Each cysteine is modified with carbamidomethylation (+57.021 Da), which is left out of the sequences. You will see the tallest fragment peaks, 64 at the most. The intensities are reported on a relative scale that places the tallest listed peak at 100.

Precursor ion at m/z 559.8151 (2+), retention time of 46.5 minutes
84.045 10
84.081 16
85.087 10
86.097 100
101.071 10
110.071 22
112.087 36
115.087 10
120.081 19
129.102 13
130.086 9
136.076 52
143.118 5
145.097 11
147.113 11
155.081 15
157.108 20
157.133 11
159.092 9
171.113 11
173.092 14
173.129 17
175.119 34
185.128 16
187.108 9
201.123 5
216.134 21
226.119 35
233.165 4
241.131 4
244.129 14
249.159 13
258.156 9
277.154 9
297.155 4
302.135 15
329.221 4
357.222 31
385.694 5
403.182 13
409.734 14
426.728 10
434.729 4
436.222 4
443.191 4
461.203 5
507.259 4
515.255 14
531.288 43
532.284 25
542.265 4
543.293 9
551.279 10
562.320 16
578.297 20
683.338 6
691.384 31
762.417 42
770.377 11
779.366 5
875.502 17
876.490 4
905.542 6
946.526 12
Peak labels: 147.113 (y1), 436.222 (y4), 507.259 (y5), 578.297 (y6), 691.384 (y7), 762.417 (y8), 875.502 (y9), 173.092 (b2), 244.129 (b3), 129.102 (y1-H2O), 130.086 (y1-NH3), 155.081 (b2-H2O), 226.119 (b3-H2O), 145.097 (a2), 216.134 (a3), 84.081 (imm(K-NH3)), 86.097 (imm(L/I))
Possible identities:
1. ATALALAATGMK (prob. 0.99)
Modified residues: none | Molecular formula: C48H87N13O15S | Monoisotopic mass: 1117.6165 Da | Explained intensity: 38% | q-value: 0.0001 | Taxon: Synechocystis sp. | Residues the ladder does not order: A1-T2, T9-M11

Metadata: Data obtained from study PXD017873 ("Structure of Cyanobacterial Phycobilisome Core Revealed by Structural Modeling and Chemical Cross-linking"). Organism of origin: Synechocystis sp. PCC 6803 substr. GT-S. The peptides come from proteins digested with trypsin. The peptides were measured on Q Exactive HF.